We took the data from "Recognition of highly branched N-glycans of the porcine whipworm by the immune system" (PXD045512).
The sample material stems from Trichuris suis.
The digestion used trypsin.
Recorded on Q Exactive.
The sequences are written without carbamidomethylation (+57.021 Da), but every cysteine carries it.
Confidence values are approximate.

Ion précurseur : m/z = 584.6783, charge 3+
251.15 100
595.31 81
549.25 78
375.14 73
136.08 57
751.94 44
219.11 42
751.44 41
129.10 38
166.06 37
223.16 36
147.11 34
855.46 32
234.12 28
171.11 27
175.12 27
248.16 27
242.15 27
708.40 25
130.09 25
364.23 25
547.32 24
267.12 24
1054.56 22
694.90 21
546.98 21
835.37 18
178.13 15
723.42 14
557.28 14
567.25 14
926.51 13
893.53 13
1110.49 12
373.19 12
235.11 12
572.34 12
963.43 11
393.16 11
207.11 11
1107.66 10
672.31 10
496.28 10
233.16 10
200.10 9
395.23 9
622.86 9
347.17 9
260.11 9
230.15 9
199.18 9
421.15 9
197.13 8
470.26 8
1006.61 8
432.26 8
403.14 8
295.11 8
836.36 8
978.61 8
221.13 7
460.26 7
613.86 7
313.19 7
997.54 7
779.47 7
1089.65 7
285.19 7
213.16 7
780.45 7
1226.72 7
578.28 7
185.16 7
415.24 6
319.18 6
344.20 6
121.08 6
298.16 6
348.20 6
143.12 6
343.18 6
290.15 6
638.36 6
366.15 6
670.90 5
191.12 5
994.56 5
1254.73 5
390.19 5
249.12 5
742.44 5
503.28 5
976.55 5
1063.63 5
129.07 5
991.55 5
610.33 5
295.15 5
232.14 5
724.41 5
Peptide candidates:
1) LHLIQRPDLGITFTK (prob. 99%)
Mods: none | Share of listed intensity explained: 31% | Backbone bonds with an ion: 11 of 14 | Protein: glycogenin glucosyltransferase (M513_10866, A0A085LTJ3) | Location: 75-89 | Protein's organism: Trichuris suis | Measured neutral mass: 1751.013 Da
What each peak is:
- y1-H2O, 129.10
- y1-NH3, 130.09
- y1, 147.11
- a2, 223.16
- y2-H2O, 230.15
- y2, 248.16
- b2, 251.15
- b3, 364.23
- y3, 395.23
- y4, 496.28
- y14+++, 546.98
- y14+++ M+1, 547.32
- b10++, 572.34
- y11++, 638.36
- y12++, 694.90
- y13-H2O++, 742.44
- y13++, 751.44
- y13++ M+1, 751.94
- y7, 779.47
- y9, 991.55
Probably co-isolated: YMAYLFQYDSTHGR, 3+, precursor 584.60. Ions: y1 175.12, y2 232.14, b2 295.11, b3 366.15, y5 557.28, y6 672.31, y7 835.37, y8 963.43